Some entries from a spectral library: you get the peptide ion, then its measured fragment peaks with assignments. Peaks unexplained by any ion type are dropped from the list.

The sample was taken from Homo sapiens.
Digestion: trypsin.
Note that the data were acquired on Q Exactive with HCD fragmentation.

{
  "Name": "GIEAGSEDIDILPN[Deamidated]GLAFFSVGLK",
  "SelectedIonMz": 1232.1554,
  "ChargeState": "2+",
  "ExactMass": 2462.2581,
  "moz": [171.115,300.160,317.223,342.209,503.329,650.397,741.320,759.329,797.443,868.508,872.411,969.439,987.447,1038.614,1082.533,1100.531,1153.623,1194.597,1195.597,1250.674,1363.758,1476.840,1591.856,1704.931],
  "intensity": [58,72,71,52,92,89,61,80,110,78,62,71,108,170,51,102,58,62,98,999,383,99,241,61],
  "ion": ["b2","b3","y3","internal-IDI","y5","y6","b8-H2O","b8","y7","y8","b9","b10-H2O","b10","y10","b11-H2O","b11","y11","y23-H2O^2+","b12-H2O","y12","y13","y14","y15","y16"]
}
Probability correct: 98%

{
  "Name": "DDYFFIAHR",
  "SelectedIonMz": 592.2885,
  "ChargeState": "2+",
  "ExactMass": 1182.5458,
  "moz": [86.098,110.072,120.082,136.077,175.121,203.067,231.064,295.151,312.184,383.220,394.125,477.263,496.308,643.376,790.448],
  "intensity": [468,95,494,999,178,47,116,46,65,196,170,57,226,457,301],
  "ion": ["imm. L/I","imm. H","imm. F","imm. Y","y1","a2","b2","y2-NH3","y2","y3","b3","y7^2+","y4","y5","y6"]
}
Probability correct: 99%

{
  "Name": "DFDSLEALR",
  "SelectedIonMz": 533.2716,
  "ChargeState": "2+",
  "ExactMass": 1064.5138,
  "moz": [84.045,86.097,88.040,102.056,120.082,173.130,175.121,183.115,201.125,235.111,263.104,359.245,488.285,601.377,688.405,803.435],
  "intensity": [93,999,53,52,376,39,126,48,115,526,112,54,120,63,163,301],
  "ion": ["imm. E-H2O","imm. L/I","a1","imm. E","imm. F","internal-SL-CO","y1","internal-SL-H2O","internal-SL","a2","b2","y3","y4","y5","y6","y7"]
}
Probability correct: 99%